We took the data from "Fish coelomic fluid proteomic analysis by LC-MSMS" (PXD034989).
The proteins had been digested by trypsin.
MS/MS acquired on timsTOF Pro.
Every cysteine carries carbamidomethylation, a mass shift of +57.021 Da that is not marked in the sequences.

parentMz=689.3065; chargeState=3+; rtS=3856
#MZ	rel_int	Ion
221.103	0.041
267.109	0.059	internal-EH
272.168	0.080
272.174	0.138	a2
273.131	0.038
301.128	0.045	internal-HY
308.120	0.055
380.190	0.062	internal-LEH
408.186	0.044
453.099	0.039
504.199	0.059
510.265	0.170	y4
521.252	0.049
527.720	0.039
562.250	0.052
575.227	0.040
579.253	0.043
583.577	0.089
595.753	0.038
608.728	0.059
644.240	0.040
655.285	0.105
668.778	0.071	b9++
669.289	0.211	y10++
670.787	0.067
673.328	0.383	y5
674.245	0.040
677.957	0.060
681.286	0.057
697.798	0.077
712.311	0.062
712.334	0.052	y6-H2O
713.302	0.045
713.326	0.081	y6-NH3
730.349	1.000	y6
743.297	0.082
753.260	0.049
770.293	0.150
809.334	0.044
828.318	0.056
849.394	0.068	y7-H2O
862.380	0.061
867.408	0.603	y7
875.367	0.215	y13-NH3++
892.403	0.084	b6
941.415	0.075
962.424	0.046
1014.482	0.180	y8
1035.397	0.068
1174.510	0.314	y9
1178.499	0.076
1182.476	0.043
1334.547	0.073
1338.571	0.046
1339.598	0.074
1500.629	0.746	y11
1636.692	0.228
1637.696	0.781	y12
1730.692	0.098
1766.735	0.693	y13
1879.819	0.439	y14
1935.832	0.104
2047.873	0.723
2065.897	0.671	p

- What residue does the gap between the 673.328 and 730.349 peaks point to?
  The residue matching the gap of 57.021 is glycine (G), residue mass 57.021.

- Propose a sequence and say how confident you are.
  1) WLEHYYCFHGYSFTR | 99%

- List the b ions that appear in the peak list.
  b6 and b9.

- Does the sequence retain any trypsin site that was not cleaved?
  Missed cleavages: none.

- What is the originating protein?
  Hemopexin (hpxb, A0A9Q9VW29, Cyprinus carpio), residues 206 to 220.